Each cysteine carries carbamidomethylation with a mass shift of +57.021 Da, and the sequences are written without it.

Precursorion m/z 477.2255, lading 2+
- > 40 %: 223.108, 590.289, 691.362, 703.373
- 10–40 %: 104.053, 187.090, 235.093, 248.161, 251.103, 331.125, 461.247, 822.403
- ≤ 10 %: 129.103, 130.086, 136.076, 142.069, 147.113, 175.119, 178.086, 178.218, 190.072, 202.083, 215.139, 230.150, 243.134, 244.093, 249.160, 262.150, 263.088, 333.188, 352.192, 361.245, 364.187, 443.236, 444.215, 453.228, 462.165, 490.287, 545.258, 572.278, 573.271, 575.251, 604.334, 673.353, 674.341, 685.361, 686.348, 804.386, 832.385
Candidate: MMSNEITK
Confidence in the match: near certain, 99%
Modifications: none
Molecular formula: C38H68N10O14S2
Explained intensity: 35%
Backbone bonds with an ion: 7 of 7
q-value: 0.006
Peaks accounted for:
imm M: 104.053
y1-H2O: 129.103
y1-NH3: 130.086
y1: 147.113
y2-H2O: 230.150
a2: 235.093
y2: 248.161
b2: 263.088
SNE internal: 331.125
y3: 361.245
MSNE internal: 462.165
y4: 490.287
y5: 604.334
y6-H2O: 673.353
y6-NH3: 674.341
y6: 691.362
y7-H2O: 804.386
y7: 822.403

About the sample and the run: Experimental condition: run type: standard; material: synthetic tryptic peptide pool. Instrument and fragmentation method: Orbitrap Fusion ETD, HCD. Origin: chemical peptide synthesis.